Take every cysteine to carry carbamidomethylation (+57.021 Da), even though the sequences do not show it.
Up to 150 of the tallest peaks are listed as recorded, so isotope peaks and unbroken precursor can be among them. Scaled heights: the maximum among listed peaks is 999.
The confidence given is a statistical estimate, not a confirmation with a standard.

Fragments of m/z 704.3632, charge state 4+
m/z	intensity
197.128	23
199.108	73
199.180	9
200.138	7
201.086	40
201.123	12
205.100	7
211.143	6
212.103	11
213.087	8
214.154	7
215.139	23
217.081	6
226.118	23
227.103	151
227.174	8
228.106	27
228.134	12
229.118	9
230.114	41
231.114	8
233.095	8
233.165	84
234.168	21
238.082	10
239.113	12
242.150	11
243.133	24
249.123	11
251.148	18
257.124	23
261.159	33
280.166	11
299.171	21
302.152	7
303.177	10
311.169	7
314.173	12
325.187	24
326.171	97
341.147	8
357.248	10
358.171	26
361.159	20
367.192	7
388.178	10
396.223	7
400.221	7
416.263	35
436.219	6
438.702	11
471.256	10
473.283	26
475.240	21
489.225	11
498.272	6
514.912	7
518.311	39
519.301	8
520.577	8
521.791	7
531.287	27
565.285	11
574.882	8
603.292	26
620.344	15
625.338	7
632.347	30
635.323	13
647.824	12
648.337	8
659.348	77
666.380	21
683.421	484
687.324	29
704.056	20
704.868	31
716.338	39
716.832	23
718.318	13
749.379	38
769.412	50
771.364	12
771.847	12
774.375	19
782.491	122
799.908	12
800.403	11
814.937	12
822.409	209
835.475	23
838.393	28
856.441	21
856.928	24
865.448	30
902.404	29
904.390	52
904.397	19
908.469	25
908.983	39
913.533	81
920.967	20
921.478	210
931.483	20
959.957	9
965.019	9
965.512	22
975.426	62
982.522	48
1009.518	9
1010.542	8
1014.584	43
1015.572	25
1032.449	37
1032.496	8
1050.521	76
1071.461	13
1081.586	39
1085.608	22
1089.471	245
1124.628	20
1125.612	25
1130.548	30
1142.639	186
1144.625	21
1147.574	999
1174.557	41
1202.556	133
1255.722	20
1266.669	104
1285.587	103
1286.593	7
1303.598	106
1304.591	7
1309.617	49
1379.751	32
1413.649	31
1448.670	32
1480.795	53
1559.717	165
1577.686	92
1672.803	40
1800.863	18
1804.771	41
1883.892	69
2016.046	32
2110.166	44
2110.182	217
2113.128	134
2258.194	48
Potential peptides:
  HTHVQDGEAGGITQQIGATMVPLNAIR, very strong
Error: -0.2 ppm | Intensity explained: 37% | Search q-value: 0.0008 | Observed mass: 2813.424 Da | Order not shown by the fragments: H1-T2, H3-V4, P22-L23, N24-R27
Peak labels: 473.283 = y4, 683.421 = y6, 782.491 = y7, 913.533 = y8, 1014.584 = y9, 1085.608 = y10, 1142.639 = y11, 1255.722 = y12, 239.113 = b2, 475.240 = b4, 603.292 = b5, 302.152 = b5(2+), 718.318 = b6, 388.178 = b7(2+), 904.390 = b8, 975.426 = b9, 1032.449 = b10, 1089.471 = b11, 1202.556 = b12, 1303.598 = b13, 716.338 = b14(2+), 1559.717 = b15, 520.577 = b15(3+), 1672.803 = b16, 1800.863 = b18, 1124.628 = y11-18, 1125.612 = y11-17, 229.118 = b4-18(2+), 1071.461 = b11-18, 1285.587 = b13-18, 1413.649 = b14-18, 771.364 = b15-18(2+), 771.847 = b15-17(2+), 1883.892 = b19-18, 1174.557 = a12, 212.103 = int GAT-18, 228.134 = int GGI, 230.114 = int GAT, 242.150 = int IGA, 299.171 = int QIG, 325.187 = int PLN, 358.171 = int TQQ, 396.223 = int PLNA, 400.221 = int GITQ, 471.256 = int ITQQ, 231.114 = int GAT M+1, 1286.593 = b13-18 M+1, 1304.591 = b13 M+1

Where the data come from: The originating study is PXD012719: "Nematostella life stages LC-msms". The sample originates from Nematostella vectensis. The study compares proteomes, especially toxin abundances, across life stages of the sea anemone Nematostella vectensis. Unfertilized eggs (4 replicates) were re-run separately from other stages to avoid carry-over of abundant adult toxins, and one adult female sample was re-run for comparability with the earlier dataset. The peptides come from proteins digested with trypsin. The peptides were measured on Q Exactive. The peak lists were processed by MaxQuant, which moves fragments of known charge to their 1+ m/z.